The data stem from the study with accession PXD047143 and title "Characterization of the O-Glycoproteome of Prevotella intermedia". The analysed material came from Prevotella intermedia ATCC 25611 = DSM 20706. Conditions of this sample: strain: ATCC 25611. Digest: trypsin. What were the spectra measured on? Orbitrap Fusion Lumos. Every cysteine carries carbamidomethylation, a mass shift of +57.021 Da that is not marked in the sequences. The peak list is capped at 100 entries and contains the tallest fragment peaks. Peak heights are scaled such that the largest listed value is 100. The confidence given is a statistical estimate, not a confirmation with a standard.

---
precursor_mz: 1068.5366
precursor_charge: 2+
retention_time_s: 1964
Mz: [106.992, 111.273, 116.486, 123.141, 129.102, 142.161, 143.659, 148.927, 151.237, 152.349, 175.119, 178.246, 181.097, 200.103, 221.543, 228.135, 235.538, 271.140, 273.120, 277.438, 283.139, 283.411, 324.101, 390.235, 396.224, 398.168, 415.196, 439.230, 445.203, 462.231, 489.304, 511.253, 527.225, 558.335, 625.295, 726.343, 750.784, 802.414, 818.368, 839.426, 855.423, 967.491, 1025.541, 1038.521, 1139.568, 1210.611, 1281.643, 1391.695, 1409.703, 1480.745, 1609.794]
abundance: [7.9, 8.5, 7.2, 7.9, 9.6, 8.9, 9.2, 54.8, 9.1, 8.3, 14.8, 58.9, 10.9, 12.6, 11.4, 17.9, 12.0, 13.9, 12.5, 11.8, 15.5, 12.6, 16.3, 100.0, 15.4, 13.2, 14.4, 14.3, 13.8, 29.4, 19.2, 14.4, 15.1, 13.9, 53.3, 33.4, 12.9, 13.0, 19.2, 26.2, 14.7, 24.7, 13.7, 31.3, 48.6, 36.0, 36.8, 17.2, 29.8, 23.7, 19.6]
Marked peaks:
  129.102 y1-H2O
  200.103 internal AQ
  228.135 internal LN
  271.140 internal AQA
  273.120 internal NSA
  439.230 b5-H2O
  445.203 y4-NH3
  462.231 y4
  511.253 b6-NH3
  625.295 y5
  726.343 y6
  839.426 y7
  967.491 y8
  1038.521 y9
  1139.568 y10
  1210.611 y11
  1281.643 y12
  1391.695 y13-H2O
  1409.703 y13
  1480.745 y14
What it could be:
1. AALNSAQAQAATAQLTYNNSK (secure, 99%)
Modifications: none | Formula: C89H146N28O33 | Calculated monoisotopic mass: 2135.0607 Da | Precursor mass error: -1.0 ppm | Backbone bonds with an ion: 11 of 20 | Neutral mass: 2135.059 Da | Peptide ends: one end was not made by the enzyme | Residues whose order the peaks leave open: A1-Q7, N18-K21